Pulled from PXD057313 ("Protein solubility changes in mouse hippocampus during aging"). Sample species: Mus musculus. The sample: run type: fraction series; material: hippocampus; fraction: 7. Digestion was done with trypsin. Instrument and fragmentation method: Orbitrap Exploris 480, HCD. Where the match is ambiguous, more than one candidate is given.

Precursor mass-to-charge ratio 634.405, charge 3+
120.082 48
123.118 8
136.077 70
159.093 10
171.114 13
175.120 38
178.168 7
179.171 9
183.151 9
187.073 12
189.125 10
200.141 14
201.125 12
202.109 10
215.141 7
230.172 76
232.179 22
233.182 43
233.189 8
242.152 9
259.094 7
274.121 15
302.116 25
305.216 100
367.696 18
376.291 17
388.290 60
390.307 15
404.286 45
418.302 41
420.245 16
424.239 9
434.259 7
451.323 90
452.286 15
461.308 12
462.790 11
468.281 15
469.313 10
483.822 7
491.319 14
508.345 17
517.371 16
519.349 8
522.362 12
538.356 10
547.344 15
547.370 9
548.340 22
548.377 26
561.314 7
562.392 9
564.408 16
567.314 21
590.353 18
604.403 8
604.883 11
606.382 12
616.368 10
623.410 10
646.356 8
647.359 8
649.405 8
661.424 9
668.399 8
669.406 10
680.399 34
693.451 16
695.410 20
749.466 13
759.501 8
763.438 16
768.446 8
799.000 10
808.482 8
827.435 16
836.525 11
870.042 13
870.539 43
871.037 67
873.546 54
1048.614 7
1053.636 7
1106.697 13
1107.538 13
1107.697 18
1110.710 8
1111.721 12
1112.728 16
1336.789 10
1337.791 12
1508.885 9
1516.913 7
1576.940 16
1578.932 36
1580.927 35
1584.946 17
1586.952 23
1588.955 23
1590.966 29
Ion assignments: y1 +K(+304.21) at 451.323, y2 +L at 564.408, y3 +E at 693.451, y4 +D at 808.482, y6^2 +GK(+304.21) at 649.405, y8^2 +SI at 749.466, b1 +(+304.21)-V at 404.286, b2 +S at 491.319, b3 +I at 604.403, b4 +G at 661.424, b5^2 +K(+304.21) at 547.370, b6^2 +D at 604.883, b7 +E at 1337.791, b7^2 at 669.406, a1 at 376.291, cleaved tag at 305.216
Assignment: (+304.21)-VSIGK(+304.21)DELK(+304.21) (prob. 99%)
Elemental formula: C67[13C]21H152N14[15N]6O24; Calculated mass: 1900.1815 Da; Explained intensity: 20%; Bonds covered: 8 of 8; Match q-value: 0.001; Neutral mass: 1900.193 Da; Order not shown by the fragments: none